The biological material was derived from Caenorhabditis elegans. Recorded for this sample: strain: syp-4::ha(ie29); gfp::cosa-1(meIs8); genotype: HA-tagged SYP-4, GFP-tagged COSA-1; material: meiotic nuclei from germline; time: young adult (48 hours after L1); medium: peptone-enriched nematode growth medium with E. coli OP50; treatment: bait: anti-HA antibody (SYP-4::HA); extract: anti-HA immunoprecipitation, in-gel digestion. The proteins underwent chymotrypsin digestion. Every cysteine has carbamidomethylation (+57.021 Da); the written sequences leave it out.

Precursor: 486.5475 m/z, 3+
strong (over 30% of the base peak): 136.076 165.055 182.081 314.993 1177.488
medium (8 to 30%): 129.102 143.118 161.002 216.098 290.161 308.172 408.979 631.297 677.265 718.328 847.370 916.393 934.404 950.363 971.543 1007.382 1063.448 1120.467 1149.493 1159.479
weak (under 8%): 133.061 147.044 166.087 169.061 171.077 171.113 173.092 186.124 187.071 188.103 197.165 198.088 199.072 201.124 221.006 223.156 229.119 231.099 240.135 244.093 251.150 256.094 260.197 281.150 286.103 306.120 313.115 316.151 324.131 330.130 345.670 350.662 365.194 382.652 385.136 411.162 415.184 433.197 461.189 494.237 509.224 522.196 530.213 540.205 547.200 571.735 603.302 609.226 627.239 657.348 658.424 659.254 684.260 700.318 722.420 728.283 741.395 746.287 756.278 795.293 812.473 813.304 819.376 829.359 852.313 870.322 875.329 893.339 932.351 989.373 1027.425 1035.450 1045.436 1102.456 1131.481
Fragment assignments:
182.081,y(1)
281.150,y(2)
171.113,b(2)
308.172,b(3)
365.194,b(4)
494.237,b(5)
631.297,b(6)
316.151,b(6)++
718.328,b(7)
847.370,b(8)
934.404,b(9)
1063.448,b(10)
1120.467,b(11)
1177.488,b(12)
290.161,b(3)-H2O
700.318,b(7)-H2O
350.662,b(7)-H2O++
829.359,b(8)-H2O
415.184,b(8)-H2O++
916.393,b(9)-H2O
1045.436,b(10)-H2O
1102.456,b(11)-H2O
1159.479,b(12)-H2O
143.118,a(2)
603.302,a(6)
819.376,a(8)
1035.450,a(10)
1149.493,a(12)
169.061,internal GE-H2O
187.071,internal GE
223.156,internal IH-CO
244.093,internal EGG
251.150,internal IH
306.120,internal HGE-H2O
324.131,internal HGE
411.162,internal GEHS
461.189,internal HGEH
136.076,immonium Y
Potential peptides:
#1 GIHGEHSESEGGVY	99%
Modified residues: none
Chemical formula: C61H88N18O24
Matched intensity: 53%
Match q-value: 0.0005
Observed mass: 1456.621 Da
Peptide ends: one end was not made by the enzyme
Residues the ladder does not order: G1-I2